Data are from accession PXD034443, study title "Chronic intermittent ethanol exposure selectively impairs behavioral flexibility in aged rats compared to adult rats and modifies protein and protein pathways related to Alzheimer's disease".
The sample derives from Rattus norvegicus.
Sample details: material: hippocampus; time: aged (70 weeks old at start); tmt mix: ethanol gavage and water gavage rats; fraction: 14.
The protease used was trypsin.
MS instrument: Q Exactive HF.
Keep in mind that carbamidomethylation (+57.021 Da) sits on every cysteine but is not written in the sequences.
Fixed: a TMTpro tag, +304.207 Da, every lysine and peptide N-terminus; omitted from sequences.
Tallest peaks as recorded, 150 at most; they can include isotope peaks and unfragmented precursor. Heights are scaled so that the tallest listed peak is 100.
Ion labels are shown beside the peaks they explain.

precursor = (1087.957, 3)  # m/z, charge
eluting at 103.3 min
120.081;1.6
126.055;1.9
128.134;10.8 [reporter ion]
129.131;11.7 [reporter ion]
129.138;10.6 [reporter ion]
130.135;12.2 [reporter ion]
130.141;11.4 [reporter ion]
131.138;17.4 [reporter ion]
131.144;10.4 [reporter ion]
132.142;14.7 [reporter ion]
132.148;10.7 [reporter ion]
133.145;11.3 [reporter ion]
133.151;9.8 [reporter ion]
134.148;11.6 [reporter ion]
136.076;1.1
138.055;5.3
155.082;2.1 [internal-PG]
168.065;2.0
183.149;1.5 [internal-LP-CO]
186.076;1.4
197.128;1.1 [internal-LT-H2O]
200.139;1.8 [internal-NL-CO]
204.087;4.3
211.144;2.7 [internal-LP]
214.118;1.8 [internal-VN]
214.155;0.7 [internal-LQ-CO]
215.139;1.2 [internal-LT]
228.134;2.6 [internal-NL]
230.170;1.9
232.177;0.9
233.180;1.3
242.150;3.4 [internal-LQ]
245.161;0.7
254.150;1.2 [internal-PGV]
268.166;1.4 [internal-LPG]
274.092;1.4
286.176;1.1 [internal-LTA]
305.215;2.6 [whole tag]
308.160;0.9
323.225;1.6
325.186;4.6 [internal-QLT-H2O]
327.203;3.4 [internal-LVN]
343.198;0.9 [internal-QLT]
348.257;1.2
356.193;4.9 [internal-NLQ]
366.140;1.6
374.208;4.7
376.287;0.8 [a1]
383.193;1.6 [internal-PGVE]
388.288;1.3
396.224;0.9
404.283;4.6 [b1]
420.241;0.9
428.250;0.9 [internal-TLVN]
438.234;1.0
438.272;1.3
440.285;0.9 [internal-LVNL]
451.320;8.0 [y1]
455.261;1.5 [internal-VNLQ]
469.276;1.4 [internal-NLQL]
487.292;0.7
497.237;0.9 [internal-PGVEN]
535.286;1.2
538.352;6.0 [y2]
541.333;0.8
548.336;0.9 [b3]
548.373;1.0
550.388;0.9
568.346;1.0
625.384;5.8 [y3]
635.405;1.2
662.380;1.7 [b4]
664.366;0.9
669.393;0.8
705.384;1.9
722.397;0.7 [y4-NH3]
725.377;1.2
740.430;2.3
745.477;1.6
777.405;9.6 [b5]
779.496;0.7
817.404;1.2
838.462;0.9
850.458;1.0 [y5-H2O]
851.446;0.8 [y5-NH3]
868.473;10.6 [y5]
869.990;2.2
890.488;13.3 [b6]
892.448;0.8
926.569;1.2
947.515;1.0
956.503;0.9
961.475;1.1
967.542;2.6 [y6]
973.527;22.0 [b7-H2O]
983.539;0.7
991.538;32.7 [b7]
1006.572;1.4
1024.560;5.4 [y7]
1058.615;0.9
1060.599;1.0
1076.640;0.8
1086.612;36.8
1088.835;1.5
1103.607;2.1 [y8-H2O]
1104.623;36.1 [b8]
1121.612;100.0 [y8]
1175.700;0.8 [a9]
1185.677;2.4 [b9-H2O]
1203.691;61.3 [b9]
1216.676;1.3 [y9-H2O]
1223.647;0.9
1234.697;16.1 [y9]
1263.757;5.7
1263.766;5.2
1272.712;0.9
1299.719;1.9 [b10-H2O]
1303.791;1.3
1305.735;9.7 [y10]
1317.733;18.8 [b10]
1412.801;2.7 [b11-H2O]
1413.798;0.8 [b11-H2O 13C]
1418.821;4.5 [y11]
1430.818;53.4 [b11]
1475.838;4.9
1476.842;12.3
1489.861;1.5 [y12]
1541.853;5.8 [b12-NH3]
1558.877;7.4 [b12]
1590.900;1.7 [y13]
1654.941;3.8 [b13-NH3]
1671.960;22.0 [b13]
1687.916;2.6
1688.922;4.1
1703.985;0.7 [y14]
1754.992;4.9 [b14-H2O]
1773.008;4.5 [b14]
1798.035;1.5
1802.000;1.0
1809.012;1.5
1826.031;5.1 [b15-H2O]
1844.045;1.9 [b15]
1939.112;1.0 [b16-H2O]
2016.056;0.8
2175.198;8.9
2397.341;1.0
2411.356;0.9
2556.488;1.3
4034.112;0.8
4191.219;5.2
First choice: VGSNDLTLVNLQLTALALPGVENSSK, 99%
Mods: only the fixed ones | Molecular formula: C131[13C]14H247N33[15N]4O46 | Matched intensity: 80% | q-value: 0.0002 | Protein: Endonuclease/exonuclease/phosphatase family domain-containing protein 1 (Eepd1, Q5XI74) | Protein positions: 393-418 | Species: Rattus norvegicus | Neutral mass: 3260.849 Da